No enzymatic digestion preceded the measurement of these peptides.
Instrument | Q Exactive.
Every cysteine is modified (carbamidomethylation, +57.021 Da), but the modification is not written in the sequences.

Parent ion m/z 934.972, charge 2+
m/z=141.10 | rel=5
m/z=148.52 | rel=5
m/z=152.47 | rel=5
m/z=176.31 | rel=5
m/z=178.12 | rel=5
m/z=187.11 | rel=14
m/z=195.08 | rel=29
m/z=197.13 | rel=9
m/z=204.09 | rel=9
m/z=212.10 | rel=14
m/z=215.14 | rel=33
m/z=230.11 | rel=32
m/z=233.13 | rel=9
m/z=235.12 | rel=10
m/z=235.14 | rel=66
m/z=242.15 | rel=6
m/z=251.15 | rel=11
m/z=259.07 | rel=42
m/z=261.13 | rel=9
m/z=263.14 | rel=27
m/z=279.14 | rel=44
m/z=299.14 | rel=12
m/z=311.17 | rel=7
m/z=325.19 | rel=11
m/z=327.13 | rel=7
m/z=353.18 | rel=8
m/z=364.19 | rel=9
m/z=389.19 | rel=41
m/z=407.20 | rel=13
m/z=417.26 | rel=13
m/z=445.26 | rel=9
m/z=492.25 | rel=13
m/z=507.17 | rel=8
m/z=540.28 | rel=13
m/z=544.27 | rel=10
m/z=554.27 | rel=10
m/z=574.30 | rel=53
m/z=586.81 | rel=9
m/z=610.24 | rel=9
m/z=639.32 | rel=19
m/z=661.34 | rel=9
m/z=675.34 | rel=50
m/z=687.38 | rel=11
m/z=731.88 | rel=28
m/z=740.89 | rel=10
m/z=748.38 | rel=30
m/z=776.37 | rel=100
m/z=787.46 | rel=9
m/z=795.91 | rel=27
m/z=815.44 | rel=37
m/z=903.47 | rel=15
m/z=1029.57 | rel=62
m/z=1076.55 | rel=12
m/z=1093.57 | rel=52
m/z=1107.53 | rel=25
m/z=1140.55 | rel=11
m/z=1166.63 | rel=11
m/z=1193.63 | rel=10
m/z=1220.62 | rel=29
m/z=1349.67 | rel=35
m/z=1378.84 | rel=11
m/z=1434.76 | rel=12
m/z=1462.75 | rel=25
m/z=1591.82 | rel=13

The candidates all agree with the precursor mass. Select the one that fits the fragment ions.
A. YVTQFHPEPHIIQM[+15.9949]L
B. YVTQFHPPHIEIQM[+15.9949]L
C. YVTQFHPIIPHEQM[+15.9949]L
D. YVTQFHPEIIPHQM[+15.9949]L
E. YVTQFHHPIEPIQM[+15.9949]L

The answer is B.

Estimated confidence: 99%
Explained peaks: 279.14 -> y(2) | 407.20 -> y(3) | 1093.57 -> y(9) | 263.14 -> b(2) | 364.19 -> b(3) | 492.25 -> b(4) | 639.32 -> b(5) | 776.37 -> b(6) | 1107.53 -> b(9) | 554.27 -> b(9)²⁺ | 1220.62 -> b(10) | 1349.67 -> b(11) | 675.34 -> b(11)²⁺ | 1462.75 -> b(12) | 731.88 -> b(12)²⁺ | 795.91 -> b(13)²⁺ | 215.14 -> y(2)-CH4SO | 261.13 -> y(2)-H2O | 389.19 -> y(3)-H2O | 1029.57 -> y(9)-CH4SO | 1076.55 -> y(9)-NH3 | 1166.63 -> y(10)-CH4SO | 235.14 -> a(2) | 748.38 -> a(6) | 1434.76 -> a(12) | 212.10 -> TQ-H2O internal | 230.11 -> TQ internal | 235.12 -> HP internal | 242.15 -> IQ internal | 251.15 -> HI internal | 445.26 -> PPHI internal | 574.30 -> PPHIE internal | 687.38 -> PPHIEI internal